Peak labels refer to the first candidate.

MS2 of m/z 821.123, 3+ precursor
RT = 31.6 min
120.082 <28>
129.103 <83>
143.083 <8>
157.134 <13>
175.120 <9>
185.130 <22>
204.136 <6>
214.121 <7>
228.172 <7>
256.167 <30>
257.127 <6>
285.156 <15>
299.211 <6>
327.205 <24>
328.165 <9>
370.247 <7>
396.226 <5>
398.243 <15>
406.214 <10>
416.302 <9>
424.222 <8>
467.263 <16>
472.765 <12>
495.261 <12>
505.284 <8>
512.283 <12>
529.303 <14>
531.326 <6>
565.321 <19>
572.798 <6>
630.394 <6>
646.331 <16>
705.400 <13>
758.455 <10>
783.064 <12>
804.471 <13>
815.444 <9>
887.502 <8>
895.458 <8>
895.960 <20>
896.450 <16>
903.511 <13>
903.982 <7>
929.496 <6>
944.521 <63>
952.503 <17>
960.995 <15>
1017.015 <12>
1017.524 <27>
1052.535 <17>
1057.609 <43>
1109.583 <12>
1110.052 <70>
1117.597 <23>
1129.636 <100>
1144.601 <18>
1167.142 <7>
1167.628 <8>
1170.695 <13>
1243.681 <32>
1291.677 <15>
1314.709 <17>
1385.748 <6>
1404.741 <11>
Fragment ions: 175.120 is y1 | 416.302 is y3 | 531.326 is y4 | 630.394 is y5 | 758.455 is y6 | 887.502 is y7 | 944.521 is y8 | 472.765 is y8(2+) | 1057.609 is y9 | 529.303 is y9(2+) | 1170.695 is y10 | 960.995 is y17(2+) | 1017.524 is y18(2+) | 1117.597 is y20(2+) | 1167.142 is y21(2+) | 228.172 is b2 | 929.496 is b9 | 1144.601 is b11 | 572.798 is b11(2+) | 1291.677 is b12 | 646.331 is b12(2+) | 1404.741 is b13 | 815.444 is precursor-17(3+) | 120.082 is Imm-F
Interpretation: KVSILDSGETNFLIGEQVDKIR
Match confidence: 99%
Modified residues: none
Monoisotopic mass: 2460.3224 Da
Intensity explained: 34%
Protein match: DNA-directed RNA polymerase subunit beta' (rpoC, A0A4P6HIE3)
Order not shown by the fragments: S3-I4, D6-E9, T10-N11, K20-I21
Probably co-isolated: AIAAANPEVVSIVAMGK/2 at m/z 820.96, with 185.130 is b2 | 204.136 is y2 | 256.167 is b3 | 327.205 is b4 | 398.243 is b5 | 406.214 is y4 | 505.284 is y5 | 512.283 is b6 | 705.400 is y7 | 804.471 is y8 | 1129.636 is y11 | 1243.681 is y12 | 1314.709 is y13 | 1385.748 is y14

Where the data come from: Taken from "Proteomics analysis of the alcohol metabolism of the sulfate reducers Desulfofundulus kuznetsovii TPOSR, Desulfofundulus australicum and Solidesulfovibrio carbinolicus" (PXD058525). Sample details: material: cells; genotype: wild type; treatment: electron donor: ethanol; dose: 20 mM; medium: sulfate basal medium with cobalt and vitamin B12; time: mid-exponential phase. Protease used: trypsin. Data were collected with HCD fragmentation on Orbitrap Exploris 480.